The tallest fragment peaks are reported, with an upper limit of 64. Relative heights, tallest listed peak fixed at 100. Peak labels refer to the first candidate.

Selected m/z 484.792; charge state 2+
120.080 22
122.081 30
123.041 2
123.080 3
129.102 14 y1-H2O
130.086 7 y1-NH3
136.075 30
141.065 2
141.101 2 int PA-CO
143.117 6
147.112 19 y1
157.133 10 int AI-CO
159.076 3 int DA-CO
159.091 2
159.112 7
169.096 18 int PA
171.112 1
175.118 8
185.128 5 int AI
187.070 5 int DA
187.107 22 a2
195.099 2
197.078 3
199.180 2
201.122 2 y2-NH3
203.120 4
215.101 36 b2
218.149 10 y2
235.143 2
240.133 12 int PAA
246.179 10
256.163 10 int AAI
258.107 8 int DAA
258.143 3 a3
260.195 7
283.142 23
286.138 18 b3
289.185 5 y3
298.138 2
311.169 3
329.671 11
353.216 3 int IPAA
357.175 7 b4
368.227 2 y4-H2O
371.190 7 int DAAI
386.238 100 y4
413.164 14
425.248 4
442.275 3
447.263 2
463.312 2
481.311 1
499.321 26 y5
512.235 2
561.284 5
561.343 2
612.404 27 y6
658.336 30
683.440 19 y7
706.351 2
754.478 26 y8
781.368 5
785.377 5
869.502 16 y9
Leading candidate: VDAAIIPAAK
How sure: 99%
Modified residues: none | Molecular formula: C44H77N11O13 | Theoretical neutral mass: 967.5702 Da | Matched intensity: 63% | Backbone bonds with an ion: 9 of 9 | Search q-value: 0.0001 | Residues whose order the peaks leave open: none

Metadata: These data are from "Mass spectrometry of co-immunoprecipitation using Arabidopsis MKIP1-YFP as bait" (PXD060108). Biological source: Arabidopsis thaliana. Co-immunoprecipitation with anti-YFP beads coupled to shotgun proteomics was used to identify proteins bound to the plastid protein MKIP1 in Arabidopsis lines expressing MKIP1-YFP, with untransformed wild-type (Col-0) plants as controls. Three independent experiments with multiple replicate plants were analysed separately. Sample details: strain: Col-0; extract: anti-YFP co-immunoprecipitate. The digesting enzyme was trypsin. Spectrometer: Q Exactive. These are deconvoluted peaks, so an ion of higher charge, the precursor included, can appear at its 1+ m/z.